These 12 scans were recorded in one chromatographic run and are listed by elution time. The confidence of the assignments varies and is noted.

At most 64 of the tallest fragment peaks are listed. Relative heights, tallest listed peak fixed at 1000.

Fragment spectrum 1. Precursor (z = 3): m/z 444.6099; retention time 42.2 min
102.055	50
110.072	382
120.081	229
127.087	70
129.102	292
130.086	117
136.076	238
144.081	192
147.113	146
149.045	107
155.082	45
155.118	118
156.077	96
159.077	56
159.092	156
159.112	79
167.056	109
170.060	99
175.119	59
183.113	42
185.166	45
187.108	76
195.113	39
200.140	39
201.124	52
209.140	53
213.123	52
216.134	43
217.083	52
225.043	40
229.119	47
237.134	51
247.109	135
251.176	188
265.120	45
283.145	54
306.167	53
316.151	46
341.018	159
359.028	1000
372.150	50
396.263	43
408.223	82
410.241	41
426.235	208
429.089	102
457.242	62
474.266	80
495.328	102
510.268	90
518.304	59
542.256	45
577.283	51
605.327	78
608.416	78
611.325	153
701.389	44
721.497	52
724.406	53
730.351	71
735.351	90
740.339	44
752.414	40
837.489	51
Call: (+26.02)-LKQVLLHQQAK
ID confidence: 0.85
Runners-up: anything else (0.15)
Modifications: an acetaldehyde adduct on the N-terminus
Calculated monoisotopic mass: 1330.8085 Da
Intensity explained: 29%
Neutral mass: 1330.808 Da
Residues whose order the peaks leave open: L1-Q3, Q8-A10
Peak assignments: y1 = 147.113; y4 = 474.266; y5 = 611.325; y5++ = 306.167; y6 = 724.406; y7 = 837.489; b3 = 396.263; b4 = 495.328; b5 = 608.416; b6 = 721.497; y1-H2O = 129.102; y1-NH3 = 130.086; y2-H2O = 200.140; y2-NH3 = 201.124; y4-NH3 = 457.242; b2-NH3 = 251.176; immonium H = 110.072

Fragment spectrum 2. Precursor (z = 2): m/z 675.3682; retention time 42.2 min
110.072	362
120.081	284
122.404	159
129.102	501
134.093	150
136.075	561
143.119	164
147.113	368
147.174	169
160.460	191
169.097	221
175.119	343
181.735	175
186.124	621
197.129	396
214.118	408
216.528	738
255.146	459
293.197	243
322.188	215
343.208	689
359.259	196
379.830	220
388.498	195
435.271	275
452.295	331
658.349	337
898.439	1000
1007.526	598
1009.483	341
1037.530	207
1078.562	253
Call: (+26.02)-LGVRPSQGGEAPR
ID confidence: 0.35
Runners-up: anything else (0.65)
Neutral mass: 1348.722 Da
Peak assignments: y1 = 175.119; y3 = 343.208; y9 = 898.439; b2 = 197.129; b4 = 452.295; b10 = 1007.526; b11 = 1078.562; y2-NH3 = 255.146; b4-NH3 = 435.271; AP internal = 169.097

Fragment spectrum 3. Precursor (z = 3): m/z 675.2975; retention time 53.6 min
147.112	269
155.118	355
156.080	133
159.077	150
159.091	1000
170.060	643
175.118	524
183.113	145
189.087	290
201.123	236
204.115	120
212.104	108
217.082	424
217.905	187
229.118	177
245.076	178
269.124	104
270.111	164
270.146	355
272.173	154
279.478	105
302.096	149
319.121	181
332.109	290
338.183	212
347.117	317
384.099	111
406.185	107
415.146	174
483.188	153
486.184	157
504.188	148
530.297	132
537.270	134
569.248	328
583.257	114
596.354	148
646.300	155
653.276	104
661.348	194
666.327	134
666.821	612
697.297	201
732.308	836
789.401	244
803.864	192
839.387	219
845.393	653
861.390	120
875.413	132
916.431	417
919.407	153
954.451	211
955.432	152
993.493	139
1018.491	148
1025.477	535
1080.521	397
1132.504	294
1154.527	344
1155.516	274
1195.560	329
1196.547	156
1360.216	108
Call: WC(+57.02)AVSEHEAT(+27.99)KC(+57.02)QSFR
ID confidence: 0.65
Runners-up: WC(+57.02)AVSEHEATK(+27.99)C(+57.02)QSFR (0.20)
The site of the modification is ambiguous.
Neutral mass: 2022.871 Da
Peak assignments (best match): y1 = 175.118; y4 = 537.270; y5 = 697.297; y7 = 954.451; y8 = 1025.477; y9 = 1154.527; y10++ = 646.300; y13++ = 803.864; y14++ = 839.387; y15++ = 919.407; b2 = 347.117; y9-NH3++ = 569.248; a2 = 319.121; immonium W = 159.091

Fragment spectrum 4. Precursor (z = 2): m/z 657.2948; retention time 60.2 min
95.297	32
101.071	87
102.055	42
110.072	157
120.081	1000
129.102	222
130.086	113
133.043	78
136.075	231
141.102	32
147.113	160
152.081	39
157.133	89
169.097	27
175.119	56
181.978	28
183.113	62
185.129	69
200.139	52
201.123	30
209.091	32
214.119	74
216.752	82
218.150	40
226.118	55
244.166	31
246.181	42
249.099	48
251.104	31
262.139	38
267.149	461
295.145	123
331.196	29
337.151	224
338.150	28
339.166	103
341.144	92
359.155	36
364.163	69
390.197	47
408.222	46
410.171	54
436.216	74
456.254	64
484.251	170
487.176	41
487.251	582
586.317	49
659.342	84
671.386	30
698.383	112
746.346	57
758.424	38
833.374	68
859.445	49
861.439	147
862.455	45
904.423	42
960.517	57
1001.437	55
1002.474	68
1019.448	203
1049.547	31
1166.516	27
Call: FFS(+27.99)ASC(+57.02)VPGADK
ID confidence: 0.90
Modifications: formylation on S3 and carbamidomethylation on C6
Calculated monoisotopic mass: 1312.5758 Da
Intensity explained: 54%
Neutral mass: 1312.575 Da
Residues whose order the peaks leave open: G9-A10
Peak assignments: y1 = 147.113; y2 = 262.139; y4 = 390.197; y5 = 487.251; y6 = 586.317; y7 = 746.346; y8 = 833.374; y9 = 904.423; y10 = 1019.448; y11 = 1166.516; b2 = 295.145; b3 = 410.171; y1-H2O = 129.102; y1-NH3 = 130.086; y10-H2O = 1001.437; a2 = 267.149; PGA internal = 226.118; PGAD internal = 341.144; immonium F = 120.081; immonium C(cam) = 133.043

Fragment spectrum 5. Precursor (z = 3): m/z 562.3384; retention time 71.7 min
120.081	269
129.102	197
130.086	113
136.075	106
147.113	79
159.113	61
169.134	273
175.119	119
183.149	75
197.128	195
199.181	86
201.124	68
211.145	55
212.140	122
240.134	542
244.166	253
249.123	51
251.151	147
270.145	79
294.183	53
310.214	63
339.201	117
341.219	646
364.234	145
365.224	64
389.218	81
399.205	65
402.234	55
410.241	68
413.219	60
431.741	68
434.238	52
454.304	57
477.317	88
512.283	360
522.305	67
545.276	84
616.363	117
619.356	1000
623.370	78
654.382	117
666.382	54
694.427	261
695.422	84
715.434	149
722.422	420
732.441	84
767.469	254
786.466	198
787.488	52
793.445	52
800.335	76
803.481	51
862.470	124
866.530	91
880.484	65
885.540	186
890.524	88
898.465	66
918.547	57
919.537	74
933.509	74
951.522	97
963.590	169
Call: (+42.01)-QKNVPLPVIAELPPK
ID confidence: 0.85
Runners-up: anything else (0.15)
Modifications: acetylation on the N-terminus
Calculated monoisotopic mass: 1683.9923 Da
Intensity explained: 37%
Neutral mass: 1683.993 Da
Residues whose order the peaks leave open: Q1-N3, P5-L6, A10-E11
Peak assignments: y1 = 147.113; y2 = 244.166; y3 = 341.219; y4 = 454.304; y6 = 654.382; y7 = 767.469; y8 = 866.530; y9 = 963.590; b3 = 413.219; b4 = 512.283; b6 = 722.422; b7++ = 410.241; b8 = 918.547; b11++ = 616.363; y1-H2O = 129.102; y1-NH3 = 130.086; a6 = 694.427; VPL internal = 310.214

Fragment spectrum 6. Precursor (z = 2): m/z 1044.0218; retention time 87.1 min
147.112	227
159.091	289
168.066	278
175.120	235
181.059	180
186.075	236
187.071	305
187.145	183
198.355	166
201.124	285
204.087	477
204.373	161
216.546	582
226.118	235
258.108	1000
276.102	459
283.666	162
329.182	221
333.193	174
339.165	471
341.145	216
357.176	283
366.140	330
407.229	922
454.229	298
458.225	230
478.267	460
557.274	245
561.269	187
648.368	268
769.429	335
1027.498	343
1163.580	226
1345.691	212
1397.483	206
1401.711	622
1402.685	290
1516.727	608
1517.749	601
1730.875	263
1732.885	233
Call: not identified
Neutral mass: 2086.029 Da

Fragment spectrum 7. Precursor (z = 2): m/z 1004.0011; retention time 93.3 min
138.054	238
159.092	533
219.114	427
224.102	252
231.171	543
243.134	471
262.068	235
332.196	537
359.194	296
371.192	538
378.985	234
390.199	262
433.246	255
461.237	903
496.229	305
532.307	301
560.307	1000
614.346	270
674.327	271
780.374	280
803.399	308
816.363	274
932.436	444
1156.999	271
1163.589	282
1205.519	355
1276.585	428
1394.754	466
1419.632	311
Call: AFLEVNEEGSEAAASTAVVI
ID confidence: 0.90
Modifications: none
Calculated monoisotopic mass: 2005.9844 Da
Intensity explained: 55%
Neutral mass: 2005.988 Da
Residues whose order the peaks leave open: A1-F2, N6-E7, G9-E11, A13-V18, V19-I20
Peak assignments: y2 = 231.171; b2 = 219.114; b3 = 332.196; b4 = 461.237; b5 = 560.307; b7 = 803.399; b8 = 932.436; b11 = 1205.519; b12 = 1276.585; a4 = 433.246; LE internal = 243.134; STAV internal = 359.194; FLE internal = 390.199

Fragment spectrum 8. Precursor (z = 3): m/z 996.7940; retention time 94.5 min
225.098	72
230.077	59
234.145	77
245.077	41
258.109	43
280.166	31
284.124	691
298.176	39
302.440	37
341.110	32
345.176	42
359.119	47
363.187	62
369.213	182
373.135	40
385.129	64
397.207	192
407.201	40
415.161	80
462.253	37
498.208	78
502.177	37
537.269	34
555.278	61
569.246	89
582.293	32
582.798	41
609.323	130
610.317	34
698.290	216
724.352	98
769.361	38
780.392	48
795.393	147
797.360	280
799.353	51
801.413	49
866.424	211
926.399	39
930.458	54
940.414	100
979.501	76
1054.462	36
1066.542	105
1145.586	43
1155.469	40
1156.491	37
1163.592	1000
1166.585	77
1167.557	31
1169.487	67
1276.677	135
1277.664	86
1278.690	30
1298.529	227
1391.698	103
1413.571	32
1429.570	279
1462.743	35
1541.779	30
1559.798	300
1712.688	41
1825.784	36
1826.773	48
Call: SHC(+57.02)IAEVE(+14.02)NDEMPADLPSLAADFVESK
ID confidence: 0.85
Runners-up: anything else (0.15)
Modifications: carbamidomethylation on C3 and methylation on E8
Calculated monoisotopic mass: 2987.3529 Da
Intensity explained: 90%
Neutral mass: 2987.360 Da
Residues whose order the peaks leave open: S1-H2, S26-K27
Peak assignments: y2 = 234.145; y3 = 363.187; y4 = 462.253; y5 = 609.323; y6 = 724.352; y7 = 795.393; y8 = 866.424; y9 = 979.501; y10 = 1066.542; y11 = 1163.592; y11++ = 582.293; y12 = 1276.677; y13 = 1391.698; y14 = 1462.743; y15 = 1559.798; y15++ = 780.392; b2 = 225.098; b3 = 385.129; b4 = 498.208; b5 = 569.246; b6 = 698.290; b7 = 797.360; b8 = 940.414; b9 = 1054.462; b10 = 1169.487; b11 = 1298.529; b12 = 1429.570; b15 = 1712.688; b16 = 1825.784; y3-H2O = 345.176; y11-H2O = 1145.586; y15-H2O = 1541.779; a7 = 769.361; ND internal = 230.077; DE internal = 245.077; E(+14.02)N internal = 258.109; LPS-H2O internal = 280.166; PAD internal = 284.124; LPS internal = 298.176; NDE-H2O internal = 341.110; NDE internal = 359.119; PSLA internal = 369.213; E(+14.02)ND internal = 373.135; PADL internal = 397.207; MPAD internal = 415.161; E(+14.02)NDE internal = 502.177; PSLAAD internal = 555.278; y11++ isotope = 582.798; b16 isotope = 1826.773

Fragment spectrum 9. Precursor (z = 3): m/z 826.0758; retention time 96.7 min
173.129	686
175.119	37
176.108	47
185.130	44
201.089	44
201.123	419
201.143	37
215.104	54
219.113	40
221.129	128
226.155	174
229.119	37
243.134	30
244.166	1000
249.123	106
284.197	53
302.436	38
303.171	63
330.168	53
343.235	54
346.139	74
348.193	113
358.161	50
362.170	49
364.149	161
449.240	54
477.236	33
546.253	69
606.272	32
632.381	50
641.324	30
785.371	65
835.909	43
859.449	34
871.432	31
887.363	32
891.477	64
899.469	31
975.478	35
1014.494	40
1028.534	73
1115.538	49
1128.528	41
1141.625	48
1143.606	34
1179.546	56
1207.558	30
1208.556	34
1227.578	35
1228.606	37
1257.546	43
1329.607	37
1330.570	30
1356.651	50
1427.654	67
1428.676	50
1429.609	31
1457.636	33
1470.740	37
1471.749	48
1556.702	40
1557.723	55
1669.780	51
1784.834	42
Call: SLFTDLEAEN(+0.98)DVLHC(+57.02)VAFAVPK
ID confidence: 0.95
Modifications: deamidation on N10 and carbamidomethylation on C15
Calculated monoisotopic mass: 2475.1992 Da
Intensity explained: 71%
Neutral mass: 2475.206 Da
Residues whose order the peaks leave open: S1-L2, D5-E7, A8-E9, N10-V12, C15-V16, A17-A19, P21-K22
Peak assignments: y2 = 244.166; y3 = 343.235; y6 = 632.381; y8 = 891.477; y9 = 1028.534; y10 = 1141.625; y13 = 1470.740; y15++ = 835.909; y18++ = 1014.494; b2 = 201.123; b3 = 348.193; b4 = 449.240; y2-H2O = 226.155; b5-H2O = 546.253; a2 = 173.129; DV internal = 215.104; AF internal = 219.113; FT-CO internal = 221.129; DL internal = 229.119; LE internal = 243.134; FT internal = 249.123; TDL internal = 330.168; FTD-H2O internal = 346.139; DLE internal = 358.161; FTD internal = 364.149; LFTD internal = 477.236; y13 isotope = 1471.749

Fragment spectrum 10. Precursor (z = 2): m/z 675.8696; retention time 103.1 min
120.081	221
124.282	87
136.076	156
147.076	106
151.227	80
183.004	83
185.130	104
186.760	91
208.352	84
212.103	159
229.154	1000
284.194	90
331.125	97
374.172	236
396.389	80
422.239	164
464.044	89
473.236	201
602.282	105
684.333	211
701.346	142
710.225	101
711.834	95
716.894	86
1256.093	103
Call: VEPFEVPNPLPL
ID confidence: 0.85
Runners-up: anything else (0.15)
Modifications: none
Calculated monoisotopic mass: 1349.7231 Da
Intensity explained: 61%
Neutral mass: 1349.725 Da
Residues whose order the peaks leave open: V1-F4, P7-L10, P11-L12
Peak assignments: y2 = 229.154; b4 = 473.236; b5 = 602.282; b6 = 701.346; PN internal = 212.103; EPF internal = 374.172; PNPL internal = 422.239; PFEVPN internal = 684.333; immonium F = 120.081

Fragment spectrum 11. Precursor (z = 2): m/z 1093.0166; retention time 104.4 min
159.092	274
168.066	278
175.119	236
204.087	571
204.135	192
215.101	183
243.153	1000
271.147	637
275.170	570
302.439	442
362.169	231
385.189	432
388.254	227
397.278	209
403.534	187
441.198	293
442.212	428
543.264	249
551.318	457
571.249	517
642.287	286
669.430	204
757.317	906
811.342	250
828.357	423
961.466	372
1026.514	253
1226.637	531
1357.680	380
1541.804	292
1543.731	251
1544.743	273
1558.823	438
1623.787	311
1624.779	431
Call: (+26.02)-IMNGEADAMSLDGGFVYIAGK
ID confidence: 0.90
Modifications: an acetaldehyde adduct on the N-terminus
Calculated monoisotopic mass: 2184.0231 Da
Intensity explained: 59%
Neutral mass: 2184.019 Da
Residues whose order the peaks leave open: I1-M2, S10-L11, D12-V16, G20-K21
Peak assignments: y2 = 204.135; y3 = 275.170; y4 = 388.254; y5 = 551.318; y10 = 1026.514; y12 = 1226.637; y13 = 1357.680; y15 = 1543.731; b2 = 271.147; b3 = 385.189; b4 = 442.212; b5 = 571.249; b6 = 642.287; b7 = 757.317; b8 = 828.357; a2 = 243.153; y15 isotope = 1544.743

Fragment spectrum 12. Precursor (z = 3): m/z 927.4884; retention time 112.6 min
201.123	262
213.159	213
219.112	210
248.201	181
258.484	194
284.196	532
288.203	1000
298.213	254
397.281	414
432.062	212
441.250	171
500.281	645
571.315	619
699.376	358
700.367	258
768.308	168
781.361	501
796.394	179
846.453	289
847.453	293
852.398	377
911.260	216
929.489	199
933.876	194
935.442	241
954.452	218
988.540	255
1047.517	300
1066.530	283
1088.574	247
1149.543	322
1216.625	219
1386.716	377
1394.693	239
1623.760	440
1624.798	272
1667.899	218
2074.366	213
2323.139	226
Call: H(+57.02)QMDLVATLSQLGLQELFQAPDLR
ID confidence: 0.20
Runners-up: (+57.02)-HQMDLVATLSQLGLQELFQAPDLR (0.10); HQM(+57.02)DLVATLSQLGLQELFQAPDLR (0.05); anything else (0.65)
The site of the modification is ambiguous.
Neutral mass: 2779.443 Da
Peak assignments (best match): y2 = 288.203; y4 = 500.281; y5 = 571.315; y6 = 699.376; y7 = 846.453; y9 = 1088.574; y10 = 1216.625; y12 = 1386.716; b6 = 781.361; b7 = 852.398; b9 = 1066.530; b12 = 1394.693; b8-H2O = 935.442; LS internal = 201.123; LV internal = 213.159; LVA internal = 284.196; y7 isotope = 847.453

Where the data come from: Species: Homo sapiens. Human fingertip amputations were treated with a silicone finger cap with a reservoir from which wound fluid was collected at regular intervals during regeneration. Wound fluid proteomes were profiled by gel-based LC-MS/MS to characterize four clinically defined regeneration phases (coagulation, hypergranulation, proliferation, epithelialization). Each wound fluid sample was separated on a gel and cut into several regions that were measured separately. Experimental condition: material: wound fluid; clinical group: fingertip amputation wound; treatment: silicone finger cap. The digesting enzyme was trypsin. Tandem mass spectra were obtained on Q Exactive HF.